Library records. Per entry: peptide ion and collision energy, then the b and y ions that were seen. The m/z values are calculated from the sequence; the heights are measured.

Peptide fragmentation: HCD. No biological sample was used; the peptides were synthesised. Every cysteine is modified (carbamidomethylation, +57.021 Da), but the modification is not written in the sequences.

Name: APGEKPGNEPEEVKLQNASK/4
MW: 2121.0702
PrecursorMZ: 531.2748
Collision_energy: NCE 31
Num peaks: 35
147.113 11 y1
169.097 14 b2
226.119 2 b3
234.145 7 y2
305.182 2 y3
330.687 2 y6^2
355.161 2 b4
394.735 8 y7^2
414.894 23 y11^3
419.225 5 y4
440.712 7 b9^2
444.269 22 y8^2
483.256 2 b5
508.790 6 y9^2
525.939 5 b15^3
547.281 13 y15^3
547.283 13 y5
573.312 6 y10^2
589.979 12 y16^3
606.639 3 b17^3
618.281 5 b12^2
621.838 46 y11^2
630.318 4 b18^3
632.994 2 y17^3
652.001 100 y18^3
660.367 18 y6
684.352 53 y19^3
686.359 3 y12^2
751.373 2 b8
771.892 2 y14^2
788.462 8 y7
820.418 44 y15^2
880.416 5 b9
887.531 3 y8
1242.669 2 y11

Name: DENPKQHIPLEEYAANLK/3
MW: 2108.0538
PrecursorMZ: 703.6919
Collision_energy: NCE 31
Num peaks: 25
147.113 10 y1
245.077 25 b2
260.197 7 y2
340.192 21 y6^2
359.120 12 b3
374.240 13 y3
425.196 78 b7^2
445.277 14 y4
456.173 2 b4
469.235 17 y8^2
481.738 18 b8^2
516.314 20 y5
574.303 91 y10^2
584.267 5 b5
586.807 2 b10^2
630.845 2 y11^2
679.377 24 y6
712.326 27 b6
808.420 31 y7
849.385 100 b7
875.978 8 y15^2
937.463 60 y8
962.469 52 b8
1050.547 25 y9
1147.599 94 y10

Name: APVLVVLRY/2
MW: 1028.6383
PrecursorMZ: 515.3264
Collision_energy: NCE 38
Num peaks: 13
169.097 41 b2
182.081 1 y1
268.166 18 b3
338.182 4 y2
381.250 6 b4
451.266 7 y3
479.808 2 y8^2
480.318 2 b5
550.335 30 y4
649.403 61 y5
762.487 100 y6
861.556 53 y7
958.608 6 y8

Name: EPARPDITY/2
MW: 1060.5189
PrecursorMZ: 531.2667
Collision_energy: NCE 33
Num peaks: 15
182.081 100 y1
227.103 1 b2
283.129 60 y2
396.213 1 y3
440.730 1 b8^2
454.241 3 b4
466.745 1 y8^2
551.294 1 b5
608.293 2 y5
666.321 32 b6
764.394 4 y6
779.405 21 b7
835.431 12 y7
880.452 15 b8
932.484 2 y8

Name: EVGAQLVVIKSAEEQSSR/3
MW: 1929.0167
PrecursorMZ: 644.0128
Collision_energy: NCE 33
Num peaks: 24
175.119 9 y1
229.118 13 b2
262.151 2 y2
286.140 5 b3
349.183 7 y3
357.177 1 b4
477.242 15 y4
511.249 39 y9^2
567.791 22 y10^2
598.320 2 b6
606.284 18 y5
617.325 34 y11^2
666.859 46 y12^2
723.402 33 y13^2
735.327 21 y6
787.431 15 y14^2
806.364 27 y7
822.949 7 y15^2
851.460 49 y16^2
893.396 100 y8
1021.491 59 y9
1134.575 41 y10
1233.643 33 y11
1332.712 10 y12

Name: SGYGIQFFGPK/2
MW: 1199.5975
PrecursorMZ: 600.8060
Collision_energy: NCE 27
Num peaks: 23
145.061 7 b2
147.113 1 y1
244.166 7 y2
301.187 25 y3
308.124 19 b3
362.195 1 y6^2
365.146 33 b4
418.737 6 y7^2
447.248 2 y8^2
448.255 15 y4
478.230 12 b5
528.779 43 y9^2
557.290 4 y10^2
595.324 29 y5
606.288 2 b6
723.382 76 y6
753.357 1 b7
836.466 24 y7
893.488 100 y8
900.425 1 b8
957.446 1 b9
1056.551 8 y9
1113.573 2 y10

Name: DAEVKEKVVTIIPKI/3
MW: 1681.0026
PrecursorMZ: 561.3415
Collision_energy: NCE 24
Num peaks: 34
132.102 25 y1
187.071 39 b2
260.197 9 y2
316.114 46 b3
342.736 11 y6^2
357.250 96 y3
392.271 14 y7^2
400.711 5 b7^2
415.182 23 b4
441.805 4 y8^2
450.245 43 b8^2
470.334 33 y4
499.779 49 b9^2
505.852 3 y9^2
543.277 2 b5
550.303 16 b10^2
570.374 10 y10^2
583.418 37 y5
606.845 33 b11^2
634.421 23 y11^2
663.387 61 b12^2
672.320 6 b6
683.955 41 y12^2
684.465 100 y6
711.914 10 b13^2
748.477 25 y13^2
775.961 20 b14^2
783.534 30 y7
800.415 20 b7
882.602 4 y8
899.483 18 b8
998.552 8 b9
1212.683 3 b11
1325.767 10 b12

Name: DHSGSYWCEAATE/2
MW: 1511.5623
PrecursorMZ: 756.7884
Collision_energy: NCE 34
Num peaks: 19
148.060 56 y1
249.108 100 y2
253.093 44 b2
320.145 6 y3
324.125 5 b6^2
340.125 10 b3
391.182 2 y4
397.147 7 b4
417.164 13 b7^2
484.179 14 b5
497.180 9 b8^2
520.225 1 y5
561.701 7 b9^2
647.242 29 b6
833.321 28 b7
993.352 12 b8
1122.395 17 b9
1193.432 15 b10
1264.469 8 b11

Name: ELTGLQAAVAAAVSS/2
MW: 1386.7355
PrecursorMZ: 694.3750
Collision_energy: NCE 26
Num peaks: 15
106.050 11 y1
193.082 93 y2
243.134 12 b2
292.150 14 y3
505.262 16 y6
514.287 15 b5
604.330 16 y7
642.346 21 b6
713.383 14 b7
784.420 20 b8
883.488 30 b9
954.525 29 b10
1025.563 42 b11
1096.600 100 b12
1195.668 16 b13

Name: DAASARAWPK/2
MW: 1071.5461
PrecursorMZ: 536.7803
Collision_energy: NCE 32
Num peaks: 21
147.113 10 y1
187.071 42 b2
244.166 86 y2
258.108 13 b3
322.162 2 b7^2
345.140 3 b4
364.714 1 y6^2
408.230 6 y7^2
415.201 3 b8^2
430.245 4 y3
443.748 24 y8^2
463.728 2 b9^2
479.267 29 y9^2
501.282 1 y4
572.279 9 b6
643.316 27 b7
657.383 4 y5
728.420 12 y6
815.452 38 y7
829.395 100 b8
886.489 33 y8

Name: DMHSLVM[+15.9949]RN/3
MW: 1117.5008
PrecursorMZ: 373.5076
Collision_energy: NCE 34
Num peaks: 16
133.061 9 y1
218.602 1 y3^2
236.086 1 b4^2
247.075 1 b2
268.136 5 y4^2
289.162 18 y2
384.134 39 b3
436.197 100 y3
436.724 4 y7^2
471.166 42 b4
502.244 1 y8^2
535.266 16 y4
584.250 11 b5
648.350 1 y5
683.318 1 b6
735.382 3 y6

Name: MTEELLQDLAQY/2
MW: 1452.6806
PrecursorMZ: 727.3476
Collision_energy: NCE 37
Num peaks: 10
182.081 100 y1
233.095 35 b2
310.140 37 y2
362.138 29 b3
381.177 8 y3
491.181 93 b4
604.265 90 b5
717.349 41 b6
845.407 11 b7
960.434 39 b8

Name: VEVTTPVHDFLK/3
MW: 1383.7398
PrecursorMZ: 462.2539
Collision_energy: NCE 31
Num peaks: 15
147.113 37 y1
229.118 81 b2
260.197 8 y2
407.265 8 y3
428.240 77 y7^2
478.764 37 y8^2
522.292 22 y4
529.287 9 y9^2
578.822 16 y10^2
643.343 12 y11^2
659.351 29 y5
758.420 16 y6
855.472 100 y7
956.520 25 y8
1057.568 22 y9